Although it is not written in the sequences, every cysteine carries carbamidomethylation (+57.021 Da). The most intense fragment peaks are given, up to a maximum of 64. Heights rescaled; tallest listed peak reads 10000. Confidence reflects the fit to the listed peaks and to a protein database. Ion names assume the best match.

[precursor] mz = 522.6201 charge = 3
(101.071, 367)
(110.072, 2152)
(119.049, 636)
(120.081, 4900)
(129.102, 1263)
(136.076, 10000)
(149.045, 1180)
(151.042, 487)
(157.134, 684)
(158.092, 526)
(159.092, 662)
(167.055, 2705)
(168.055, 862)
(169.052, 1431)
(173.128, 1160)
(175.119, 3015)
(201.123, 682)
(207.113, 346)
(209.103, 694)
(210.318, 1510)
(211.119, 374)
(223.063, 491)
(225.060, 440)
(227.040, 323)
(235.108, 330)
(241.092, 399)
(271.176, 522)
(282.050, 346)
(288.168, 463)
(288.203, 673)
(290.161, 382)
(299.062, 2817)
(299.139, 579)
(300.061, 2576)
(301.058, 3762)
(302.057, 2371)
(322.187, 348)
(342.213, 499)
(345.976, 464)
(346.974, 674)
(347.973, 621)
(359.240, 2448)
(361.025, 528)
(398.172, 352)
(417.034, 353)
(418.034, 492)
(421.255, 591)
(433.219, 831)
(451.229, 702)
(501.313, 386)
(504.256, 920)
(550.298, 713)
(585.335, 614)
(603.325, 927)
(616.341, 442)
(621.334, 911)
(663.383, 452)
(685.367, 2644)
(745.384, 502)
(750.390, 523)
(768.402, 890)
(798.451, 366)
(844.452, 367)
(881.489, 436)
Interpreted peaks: y1+ +R = 175.119; y2+ +I = 288.203; y3+ +A = 359.240; y5+ +YY = 685.367; y6+ +L = 798.451; b4+ = 451.229; b6+ +AV = 621.334; b7+ +F = 768.402; b8+ +L = 881.489; y1-NH3+ = 158.092; y2-NH3+ = 271.176; y3-NH3+ = 342.213; b4-H2O+ = 433.219; b5-H2O+ = 504.256; b6-H2O+ = 603.325; b7-H2O+ = 750.390; internal YA-CO = 207.113; internal HA = 209.103; internal YA = 235.108; internal AIH = 322.187; internal YYA = 398.172; internal IHAV = 421.255; imm(H) = 110.072; imm(F) = 120.081; imm(Y) = 136.076
Call: EAIHAVFLYYAIR
Estimated confidence: firm
Could also be: none
Chemical formula: C76H112N18O18 | Calculated mass: 1564.8402 Da | Cleavages seen: 7 of 12 | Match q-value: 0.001 | Organism: Escherichia coli | Precursor neutral mass: 1564.838 Da

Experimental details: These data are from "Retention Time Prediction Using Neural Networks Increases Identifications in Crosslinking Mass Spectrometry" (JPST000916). Source organism: Escherichia coli. Sample details: strain: K-12 BW25113; material: cell lysate (soluble high molecular weight proteome); treatment: crosslinked with disuccinimidyl suberate; extract: SEC fractions pooled, SCX and hSAX fractionation; fraction: SCX 18, hSAX 10. enzyme=trypsin. Recorded on Q Exactive.